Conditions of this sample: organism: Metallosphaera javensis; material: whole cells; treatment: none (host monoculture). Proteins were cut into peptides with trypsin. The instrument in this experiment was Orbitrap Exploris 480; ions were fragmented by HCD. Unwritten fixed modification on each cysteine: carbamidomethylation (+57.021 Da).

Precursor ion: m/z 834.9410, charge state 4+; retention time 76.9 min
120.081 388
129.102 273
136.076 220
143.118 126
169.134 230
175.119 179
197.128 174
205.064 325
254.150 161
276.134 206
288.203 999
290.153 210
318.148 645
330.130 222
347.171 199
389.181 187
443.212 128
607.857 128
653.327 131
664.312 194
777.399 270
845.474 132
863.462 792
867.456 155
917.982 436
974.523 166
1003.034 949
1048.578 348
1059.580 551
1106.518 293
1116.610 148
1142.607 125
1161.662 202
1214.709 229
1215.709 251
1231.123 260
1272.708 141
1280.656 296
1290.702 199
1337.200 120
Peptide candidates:
1. M(+15.99)GIAFQIVDDILGITADEKELGKPLYSDIR, 0.99
Modified residues: oxidation on M1; Monoisotopic mass: 3335.7323 Da; Matched intensity: 77%; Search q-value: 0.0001; Precursor neutral mass: 3335.735 Da; Order not fixed by the main ion series: M1-G2, F5-Q6, V8-D10, A16-K19, G22-K23, P24-L25, Y26-D28
What each peak is: F immonium at 120.081, Y immonium at 136.076, y1 at 175.119, b2 at 205.064, b3-64 at 254.150, int FQ at 276.134, y2 at 288.203, a3 at 290.153, b3 at 318.148, int VDD at 330.130, int AFQ at 347.171, b4 at 389.181, int IVDD at 443.212, y5 at 653.327, b6 at 664.312, b7 at 777.399, y7 at 863.462, y15^2+ at 867.456, y16^2+ at 917.982, y17^2+ at 974.523, y18^2+ at 1003.034, y9 at 1048.578, y19^2+ at 1059.580, b10 at 1106.518, y10 at 1161.662, y11 at 1290.702